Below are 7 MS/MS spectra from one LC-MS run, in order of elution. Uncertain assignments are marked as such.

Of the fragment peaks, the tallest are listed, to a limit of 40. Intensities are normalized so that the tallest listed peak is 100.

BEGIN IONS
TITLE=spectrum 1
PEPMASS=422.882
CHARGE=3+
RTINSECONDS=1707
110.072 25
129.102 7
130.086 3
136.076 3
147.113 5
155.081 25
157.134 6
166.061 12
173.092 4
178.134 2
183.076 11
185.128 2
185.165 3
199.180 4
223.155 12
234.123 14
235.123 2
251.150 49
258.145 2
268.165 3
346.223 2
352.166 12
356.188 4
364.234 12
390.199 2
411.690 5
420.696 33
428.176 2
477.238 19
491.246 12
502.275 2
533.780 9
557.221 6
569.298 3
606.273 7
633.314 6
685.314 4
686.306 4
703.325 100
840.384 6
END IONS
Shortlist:
* Q[Deamidated]AILHPDTNEK, 0.99
PTMs: deamidation on Q1
Species: Homo sapiens
Matched peaks: 147.113 = y1 | 390.199 = y3 | 491.246 = y4 | 606.273 = y5 | 703.325 = y6 | 352.166 = y6++ | 840.384 = y7 | 420.696 = y7++ | 477.238 = y8++ | 533.780 = y9++ | 356.188 = y9+++ | 569.298 = y10++ | 129.102 = y1-H2O | 130.086 = y1-NH3 | 258.145 = y2-H2O | 685.314 = y6-H2O | 411.690 = y7-H2O++ | 183.076 = b2-H2O | 173.092 = a2 | 157.134 = internal AI-CO | 185.128 = internal AI | 223.155 = internal LH-CO | 251.150 = internal LH | 364.234 = internal ILH | 428.176 = internal PDTN | 557.221 = internal PDTNE | 110.072 = Imm-H

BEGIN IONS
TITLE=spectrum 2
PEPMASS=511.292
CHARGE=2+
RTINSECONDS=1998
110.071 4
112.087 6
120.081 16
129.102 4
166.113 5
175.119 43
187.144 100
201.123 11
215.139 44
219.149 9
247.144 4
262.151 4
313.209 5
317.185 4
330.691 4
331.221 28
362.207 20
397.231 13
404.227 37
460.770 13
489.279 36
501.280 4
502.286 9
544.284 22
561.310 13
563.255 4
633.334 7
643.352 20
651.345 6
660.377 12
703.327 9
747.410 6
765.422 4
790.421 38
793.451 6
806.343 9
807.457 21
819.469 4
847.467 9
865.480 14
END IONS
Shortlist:
* TLFVTERR, 0.99
PTMs: none
Species: Homo sapiens
Matched peaks: 175.119 = y1 | 331.221 = y2 | 561.310 = y4 | 660.377 = y5 | 330.691 = y5++ | 404.227 = y6++ | 460.770 = y7++ | 215.139 = b2 | 362.207 = b3 | 847.467 = b7 | 313.209 = y2-H2O | 544.284 = y4-NH3 | 643.352 = y5-NH3 | 790.421 = y6-NH3 | 187.144 = a2 | 819.469 = a7 | 502.286 = precursor-H2O++ | 201.123 = internal VT | 219.149 = internal FV-CO | 247.144 = internal FV | 112.087 = Imm-R-NH3 | 120.081 = Imm-F

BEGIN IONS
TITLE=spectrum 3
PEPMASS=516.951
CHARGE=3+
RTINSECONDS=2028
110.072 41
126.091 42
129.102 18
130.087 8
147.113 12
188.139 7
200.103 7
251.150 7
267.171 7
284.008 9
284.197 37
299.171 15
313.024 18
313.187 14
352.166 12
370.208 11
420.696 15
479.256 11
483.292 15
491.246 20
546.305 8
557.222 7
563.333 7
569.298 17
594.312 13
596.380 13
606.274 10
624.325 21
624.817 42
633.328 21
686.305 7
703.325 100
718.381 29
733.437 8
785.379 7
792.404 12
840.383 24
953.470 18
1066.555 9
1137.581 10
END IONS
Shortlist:
* [Acetyl]-IKQAILHPDTNEK, 0.85
* IK[Acetyl]QAILHPDTNEK, 0.10
PTMs: acetylation on the N-terminus
Species: Homo sapiens
Matched peaks (top candidate): 147.113 = y1 | 491.246 = y4 | 606.274 = y5 | 703.325 = y6 | 352.166 = y6++ | 840.383 = y7 | 420.696 = y7++ | 953.470 = y8 | 1066.555 = y9 | 1137.581 = y10 | 569.298 = y10++ | 633.328 = y11++ | 284.197 = b2 | 483.292 = b4 | 596.380 = b5 | 129.102 = y1-H2O | 130.087 = y1-NH3 | 686.305 = y6-NH3 | 624.325 = y11-H2O++ | 624.817 = y11-NH3++ | 267.171 = b2-NH3 | 200.103 = internal QA | 251.150 = internal LH | 313.187 = internal QAI | 557.222 = internal PDTNE | 110.072 = Imm-H

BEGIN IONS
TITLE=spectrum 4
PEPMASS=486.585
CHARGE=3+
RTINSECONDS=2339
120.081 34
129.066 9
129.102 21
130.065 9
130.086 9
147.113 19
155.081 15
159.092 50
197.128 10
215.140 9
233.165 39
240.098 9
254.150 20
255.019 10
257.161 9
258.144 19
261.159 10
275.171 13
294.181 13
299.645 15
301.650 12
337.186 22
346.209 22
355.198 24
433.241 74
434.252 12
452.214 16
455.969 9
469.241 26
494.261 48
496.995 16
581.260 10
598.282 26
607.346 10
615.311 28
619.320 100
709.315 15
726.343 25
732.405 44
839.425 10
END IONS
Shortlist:
* PGVTNEQLWSAQK, 0.99
PTMs: none
Species: Homo sapiens
Matched peaks: 147.113 = y1 | 275.171 = y2 | 346.209 = y3 | 433.241 = y4 | 619.320 = y5 | 732.405 = y6 | 155.081 = b2 | 254.150 = b3 | 355.198 = b4 | 469.241 = b5 | 598.282 = b6 | 726.343 = b7 | 839.425 = b8 | 129.102 = y1-H2O | 130.086 = y1-NH3 | 257.161 = y2-H2O | 258.144 = y2-NH3 | 301.650 = y5-NH3++ | 337.186 = b4-H2O | 452.214 = b5-NH3 | 581.260 = b6-NH3 | 709.315 = b7-NH3 | 159.092 = Imm-W

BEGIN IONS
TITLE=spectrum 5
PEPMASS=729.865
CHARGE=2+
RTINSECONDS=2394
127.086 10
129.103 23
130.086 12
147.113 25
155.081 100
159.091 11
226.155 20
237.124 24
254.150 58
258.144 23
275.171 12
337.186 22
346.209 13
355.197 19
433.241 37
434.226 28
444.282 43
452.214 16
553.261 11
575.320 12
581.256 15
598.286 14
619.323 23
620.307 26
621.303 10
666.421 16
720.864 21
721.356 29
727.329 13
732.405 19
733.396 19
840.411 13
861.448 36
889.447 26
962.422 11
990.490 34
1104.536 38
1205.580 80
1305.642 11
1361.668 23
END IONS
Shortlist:
* PGVTNEQ[Deamidated]LWSAQK, 0.99
PTMs: deamidation on Q7
Species: Homo sapiens
Matched peaks: 147.113 = y1 | 275.171 = y2 | 346.209 = y3 | 433.241 = y4 | 619.323 = y5 | 732.405 = y6 | 861.448 = y7 | 990.490 = y8 | 1104.536 = y9 | 1205.580 = y10 | 1361.668 = y12 | 155.081 = b2 | 254.150 = b3 | 355.197 = b4 | 598.286 = b6 | 727.329 = b7 | 840.411 = b8 | 129.103 = y1-H2O | 130.086 = y1-NH3 | 258.144 = y2-NH3 | 337.186 = b4-H2O | 452.214 = b5-NH3 | 581.256 = b6-NH3 | 127.086 = a2 | 226.155 = a3 | 720.864 = precursor-H2O++ | 721.356 = precursor-NH3++ | 159.091 = Imm-W

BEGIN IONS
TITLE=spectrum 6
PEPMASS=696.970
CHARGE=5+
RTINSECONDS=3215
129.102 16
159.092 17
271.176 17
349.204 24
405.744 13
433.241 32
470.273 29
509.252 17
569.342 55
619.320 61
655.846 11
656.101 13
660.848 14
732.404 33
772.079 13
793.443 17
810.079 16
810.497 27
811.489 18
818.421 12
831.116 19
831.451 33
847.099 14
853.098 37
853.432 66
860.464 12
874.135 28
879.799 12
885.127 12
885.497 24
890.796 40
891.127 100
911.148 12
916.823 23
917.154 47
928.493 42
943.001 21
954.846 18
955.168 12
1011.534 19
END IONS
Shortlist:
* LREAVQLLEDYKHGTLRPGVTNEQLWSAQK as its M+1 isotope, 0.60
* LREAVQLLEDYKHGTLRPGVTN[Deamidated]EQLWSAQK, 0.20
Species: Homo sapiens
Matched peaks (top candidate): 433.241 = y4 | 619.320 = y5 | 732.404 = y6 | 860.464 = y7 | 943.001 = y17++ | 1011.534 = y18++ | 810.079 = y21+++ | 853.098 = y22+++ | 890.796 = y23+++ | 928.493 = y24+++ | 470.273 = b4 | 569.342 = b5 | 349.204 = b6++ | 405.744 = b7++ | 831.116 = b22+++ | 874.135 = b23+++ | 916.823 = b24+++ | 129.102 = y1-H2O | 818.421 = b14-NH3++ | 159.092 = Imm-W | 831.451 = b22+++ 13C | 853.432 = y22+++ 13C | 891.127 = y23+++ 13C | 917.154 = b24+++ 13C

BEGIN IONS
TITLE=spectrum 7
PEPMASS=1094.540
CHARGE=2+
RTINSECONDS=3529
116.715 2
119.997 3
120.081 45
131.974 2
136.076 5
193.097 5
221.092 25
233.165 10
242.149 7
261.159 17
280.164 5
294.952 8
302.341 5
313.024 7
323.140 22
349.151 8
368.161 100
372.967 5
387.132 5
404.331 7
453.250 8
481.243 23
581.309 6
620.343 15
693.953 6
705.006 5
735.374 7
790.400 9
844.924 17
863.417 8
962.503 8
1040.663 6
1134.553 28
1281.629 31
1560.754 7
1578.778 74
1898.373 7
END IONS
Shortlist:
* GYFIQPTVFGDVQDGMTIAK as its M+1 isotope, 0.85
* GYFIQ[Deamidated]PTVFGDVQDGMTIAK, 0.05
PTMs: none
Species: Homo sapiens
Matched peaks (top candidate): 620.343 = y6 | 735.374 = y7 | 863.417 = y8 | 962.503 = y9 | 1134.553 = y11 | 1281.629 = y12 | 1578.778 = y15 | 221.092 = b2 | 368.161 = b3 | 481.243 = b4 | 1560.754 = y15-H2O | 844.924 = y16-H2O++ | 193.097 = a2 | 453.250 = a4 | 233.165 = internal FI-CO | 242.149 = internal IQ | 261.159 = internal FI | 120.081 = Imm-F | 136.076 = Imm-Y

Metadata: The sample was sourced from Homo sapiens. The peptides result from digestion with trypsin. Which fragmentation method? HCD.